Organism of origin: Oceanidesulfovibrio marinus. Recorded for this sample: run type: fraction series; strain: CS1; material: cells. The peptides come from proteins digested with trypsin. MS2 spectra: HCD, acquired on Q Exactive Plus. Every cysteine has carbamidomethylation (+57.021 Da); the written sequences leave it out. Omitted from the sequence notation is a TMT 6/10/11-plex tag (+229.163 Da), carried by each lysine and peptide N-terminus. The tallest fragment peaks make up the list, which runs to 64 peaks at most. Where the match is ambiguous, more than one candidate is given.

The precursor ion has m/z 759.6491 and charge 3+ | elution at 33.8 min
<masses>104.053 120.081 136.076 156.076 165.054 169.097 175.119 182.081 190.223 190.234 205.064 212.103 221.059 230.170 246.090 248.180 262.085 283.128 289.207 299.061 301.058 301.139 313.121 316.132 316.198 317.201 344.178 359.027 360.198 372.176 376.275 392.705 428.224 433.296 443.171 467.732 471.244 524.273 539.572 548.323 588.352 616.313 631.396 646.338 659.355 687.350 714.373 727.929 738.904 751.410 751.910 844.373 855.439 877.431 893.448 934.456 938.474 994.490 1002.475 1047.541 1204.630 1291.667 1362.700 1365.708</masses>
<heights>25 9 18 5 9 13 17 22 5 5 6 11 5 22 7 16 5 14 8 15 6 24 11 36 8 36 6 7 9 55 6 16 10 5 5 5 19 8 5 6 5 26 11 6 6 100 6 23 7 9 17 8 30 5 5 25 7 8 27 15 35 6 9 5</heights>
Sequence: EEGAAPAM(ox)PGGM(ox)GGMGGMGGMY, probability 0.30; or EEGAAPAM(ox)PGGMGGMGGM(ox)GGMY, probability 0.25; or EEGAAPAM(ox)PGGMGGM(ox)GGMGGMY, probability 0.25; or other, probability 0.20
Source protein: Chaperonin GroEL (groL, A0A6P1ZMB9) | Residues: 527-548 | Taxon: Oceanidesulfovibrio marinus | Precursor neutral mass: 2275.925 Da
Assignments (best match): b(5)+ at 687.35 | internal-PAM(ox) at 316.13 | b(7)+ at 855.44 | b(8)+ at 1002.48 | b(4)+ at 616.31 | Imm-M at 104.05 | intact tag at 230.17 | y(1)+ at 182.08 | Imm-Y at 136.08 | internal-PGG at 212.10 | y(2)+ at 313.12 | b(8)-CH4SO+ at 938.47 | internal-GGM at 246.09 | a(5)+ at 659.36 | internal-GGM(ox) at 262.09